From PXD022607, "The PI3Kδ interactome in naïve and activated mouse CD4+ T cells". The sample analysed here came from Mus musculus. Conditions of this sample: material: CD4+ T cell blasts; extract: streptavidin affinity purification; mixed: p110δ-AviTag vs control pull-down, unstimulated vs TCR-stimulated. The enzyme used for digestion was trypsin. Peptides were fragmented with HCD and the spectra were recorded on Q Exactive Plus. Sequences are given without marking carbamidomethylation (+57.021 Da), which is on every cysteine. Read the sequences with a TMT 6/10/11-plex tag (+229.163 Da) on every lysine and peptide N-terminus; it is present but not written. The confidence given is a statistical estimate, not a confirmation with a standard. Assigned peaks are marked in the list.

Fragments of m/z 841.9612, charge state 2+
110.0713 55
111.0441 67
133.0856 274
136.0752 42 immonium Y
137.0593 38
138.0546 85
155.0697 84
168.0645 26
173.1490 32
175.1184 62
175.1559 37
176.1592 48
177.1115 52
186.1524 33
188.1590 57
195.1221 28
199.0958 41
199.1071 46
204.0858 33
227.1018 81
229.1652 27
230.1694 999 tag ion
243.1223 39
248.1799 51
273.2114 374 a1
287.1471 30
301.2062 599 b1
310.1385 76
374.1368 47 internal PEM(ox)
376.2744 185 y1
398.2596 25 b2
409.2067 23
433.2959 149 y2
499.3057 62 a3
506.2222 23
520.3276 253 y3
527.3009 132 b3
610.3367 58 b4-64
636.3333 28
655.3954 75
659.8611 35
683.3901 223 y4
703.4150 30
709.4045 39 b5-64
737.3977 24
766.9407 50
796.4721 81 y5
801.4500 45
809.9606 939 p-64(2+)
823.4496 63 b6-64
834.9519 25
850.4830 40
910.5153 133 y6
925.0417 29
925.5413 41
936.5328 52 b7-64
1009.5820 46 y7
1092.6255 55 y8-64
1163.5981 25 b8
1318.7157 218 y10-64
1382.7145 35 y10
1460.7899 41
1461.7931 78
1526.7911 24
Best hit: APEM(ox)VNLYSGK
Est. probability: 99%
Modifications: oxidation on M4
Calculated monoisotopic mass: 1681.9115 Da
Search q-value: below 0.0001
Protein match: AP2-associated protein kinase 1 (Aak1, Q3UHJ0)
Residues: 227-237
Protein's organism: Mus musculus
Measured neutral mass: 1681.908 Da
Order not fixed by the main ion series: none